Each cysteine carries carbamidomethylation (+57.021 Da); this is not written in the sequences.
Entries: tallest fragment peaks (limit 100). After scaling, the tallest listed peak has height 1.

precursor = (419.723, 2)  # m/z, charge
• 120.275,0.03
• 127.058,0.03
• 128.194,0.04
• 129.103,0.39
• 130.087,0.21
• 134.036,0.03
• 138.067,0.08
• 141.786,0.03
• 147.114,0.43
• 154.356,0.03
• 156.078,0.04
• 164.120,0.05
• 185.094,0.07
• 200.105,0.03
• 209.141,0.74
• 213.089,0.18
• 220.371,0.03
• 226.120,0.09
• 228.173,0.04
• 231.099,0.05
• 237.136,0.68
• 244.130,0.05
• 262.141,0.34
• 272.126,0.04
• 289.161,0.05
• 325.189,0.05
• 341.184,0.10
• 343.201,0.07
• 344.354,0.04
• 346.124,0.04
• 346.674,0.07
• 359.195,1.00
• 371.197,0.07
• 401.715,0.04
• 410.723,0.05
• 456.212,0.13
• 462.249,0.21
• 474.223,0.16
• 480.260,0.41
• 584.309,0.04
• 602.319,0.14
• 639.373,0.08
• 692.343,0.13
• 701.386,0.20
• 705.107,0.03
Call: HVKDPDK
P(correct): 99%
Modified residues: none
Formula: C36H59N11O12
Calculated mass: 837.4345 Da
Measured neutral mass: 837.431 Da
Order not fixed by the main ion series: none
Matched peaks: y3 359.195, a2 209.141, b2 237.136, y1 147.114, b4 480.260, y1-H2O 129.103, y2 262.141, y1-NH3 130.087, b4-H2O 462.249, y6 701.386, internal DP 213.089, y4 474.223, y5 602.319, y4-H2O 456.212, b6 692.343, y3-H2O 341.184, internal DP-CO 185.094, b6²⁺ 346.674, internal VKD 343.201, y2-H2O 244.130, b5²⁺ 289.161, precursor-H2O²⁺ 410.723, internal VK 228.173, y5-H2O 584.309

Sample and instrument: Origin (species): Trichoplusia ni. Sample conditions: strain: High Five cells; material: purified recombinant human UBR4/KCMF1/CALM1 complex with copurified insect proteins; extract: HisTrap affinity and size-exclusion purification. Digestion enzyme: trypsin. Peptides were fragmented with HCD and the spectra were recorded on Orbitrap Exploris 480.